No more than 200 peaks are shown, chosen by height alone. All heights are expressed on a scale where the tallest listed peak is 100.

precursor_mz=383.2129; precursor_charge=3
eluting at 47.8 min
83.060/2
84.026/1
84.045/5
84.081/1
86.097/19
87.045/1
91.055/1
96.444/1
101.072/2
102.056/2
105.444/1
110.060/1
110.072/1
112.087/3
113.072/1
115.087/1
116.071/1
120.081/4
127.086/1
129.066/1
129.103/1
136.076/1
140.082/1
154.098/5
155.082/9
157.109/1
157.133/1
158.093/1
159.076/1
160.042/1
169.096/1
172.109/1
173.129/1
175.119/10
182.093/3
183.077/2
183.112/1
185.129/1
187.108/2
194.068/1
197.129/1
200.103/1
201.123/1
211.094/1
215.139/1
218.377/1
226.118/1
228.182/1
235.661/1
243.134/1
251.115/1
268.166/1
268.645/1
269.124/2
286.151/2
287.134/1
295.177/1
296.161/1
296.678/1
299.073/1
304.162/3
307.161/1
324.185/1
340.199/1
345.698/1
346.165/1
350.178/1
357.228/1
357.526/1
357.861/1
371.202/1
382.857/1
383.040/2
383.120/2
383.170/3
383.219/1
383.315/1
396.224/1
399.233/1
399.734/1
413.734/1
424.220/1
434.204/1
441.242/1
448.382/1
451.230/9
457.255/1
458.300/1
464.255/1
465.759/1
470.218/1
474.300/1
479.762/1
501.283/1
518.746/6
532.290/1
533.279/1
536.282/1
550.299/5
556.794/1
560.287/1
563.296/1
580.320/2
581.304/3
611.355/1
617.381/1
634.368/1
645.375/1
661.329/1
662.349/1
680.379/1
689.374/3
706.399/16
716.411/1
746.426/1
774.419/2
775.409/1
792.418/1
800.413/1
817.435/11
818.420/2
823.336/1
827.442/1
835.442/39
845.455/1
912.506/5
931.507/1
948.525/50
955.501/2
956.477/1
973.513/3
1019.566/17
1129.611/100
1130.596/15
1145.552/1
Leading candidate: QALERVFER
Posterior probability: 99%
Molecular formula: C50H82N16O15
Calculated monoisotopic mass: 1146.6146 Da
Intensity explained: 56%
Bond coverage: 8 of 8
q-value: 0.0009
Neutral mass: 1146.617 Da
Order taken from the database: none
What each peak is: [(175.119, "y1"), (304.162, "y2"), (451.230, "y3"), (226.118, "y3 2+"), (550.299, "y4"), (706.399, "y5"), (835.442, "y6"), (948.525, "y7"), (1019.566, "y8"), (200.103, "b2"), (973.513, "b8"), (157.109, "y1-H2O"), (158.093, "y1-NH3"), (286.151, "y2-H2O"), (287.134, "y2-NH3"), (434.204, "y3-NH3"), (532.290, "y4-H2O"), (689.374, "y5-NH3"), (817.435, "y6-H2O"), (818.420, "y6-NH3"), (931.507, "y7-NH3"), (465.759, "y7-H2O 2+"), (501.283, "y8-H2O 2+"), (182.093, "b2-H2O"), (183.077, "b2-NH3"), (295.177, "b3-H2O"), (296.161, "b3-NH3"), (424.220, "b4-H2O"), (580.320, "b5-H2O"), (581.304, "b5-NH3"), (680.379, "b6-NH3"), (340.199, "b6-H2O 2+"), (827.442, "b7-NH3"), (413.734, "b7-H2O 2+"), (955.501, "b8-H2O"), (956.477, "b8-NH3"), (101.072, "a1"), (172.109, "a2"), (157.133, "internal-AL-CO"), (185.129, "internal-AL"), (215.139, "internal-LE-CO"), (243.134, "internal-LE"), (399.233, "internal-LER"), (84.045, "immonium E-H2O"), (86.097, "immonium L/I"), (102.056, "immonium E"), (112.087, "immonium R-NH3"), (120.081, "immonium F")]

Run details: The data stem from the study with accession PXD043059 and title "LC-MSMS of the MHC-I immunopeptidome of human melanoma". Sample organism: Homo sapiens. Sample conditions: extract: MHC class I immunoprecipitated peptides. Which protease was used? None; the peptides were measured undigested. Measurements were performed with orbitrap as the instrument.